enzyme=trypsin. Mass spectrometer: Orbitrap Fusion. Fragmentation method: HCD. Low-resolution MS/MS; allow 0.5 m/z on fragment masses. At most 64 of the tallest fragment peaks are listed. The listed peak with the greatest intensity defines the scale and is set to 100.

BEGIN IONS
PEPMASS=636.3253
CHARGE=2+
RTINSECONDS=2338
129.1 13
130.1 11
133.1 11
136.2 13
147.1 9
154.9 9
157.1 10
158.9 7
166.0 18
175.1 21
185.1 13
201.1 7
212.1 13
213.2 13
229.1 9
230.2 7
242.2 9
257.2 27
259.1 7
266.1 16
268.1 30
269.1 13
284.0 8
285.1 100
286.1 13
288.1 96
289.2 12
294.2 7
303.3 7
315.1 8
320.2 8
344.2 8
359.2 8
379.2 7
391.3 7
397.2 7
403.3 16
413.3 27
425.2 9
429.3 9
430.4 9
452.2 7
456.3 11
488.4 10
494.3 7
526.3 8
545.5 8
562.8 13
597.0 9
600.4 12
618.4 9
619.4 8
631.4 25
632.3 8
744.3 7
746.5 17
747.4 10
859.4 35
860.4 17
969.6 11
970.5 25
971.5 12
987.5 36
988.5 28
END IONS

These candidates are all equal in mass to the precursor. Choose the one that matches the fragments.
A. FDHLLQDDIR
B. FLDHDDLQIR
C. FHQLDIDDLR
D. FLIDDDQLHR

Candidate C: FHQLDIDDLR. Number of matched b and y ions: 4 for A, 4 for B, 13 for C and 3 for D.

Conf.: 0.99
Identified fragments:
m/z 175.1: y(1)
m/z 288.1: y(2)
m/z 403.3: y(3)
m/z 631.4: y(5)
m/z 746.5: y(6)
m/z 859.4: y(7)
m/z 430.4: y(7)^2
m/z 987.5: y(8)
m/z 494.3: y(8)^2
m/z 562.8: y(9)^2
m/z 285.1: b(2)
m/z 413.3: b(3)
m/z 526.3: b(4)
m/z 157.1: y(1)-H2O
m/z 969.6: y(8)-H2O
m/z 970.5: y(8)-NH3
m/z 257.2: a(2)
m/z 632.3: y(5) M+1
m/z 747.4: y(6) M+1
m/z 860.4: y(7) M+1
m/z 971.5: y(8)-NH3 M+1
m/z 988.5: y(8) M+1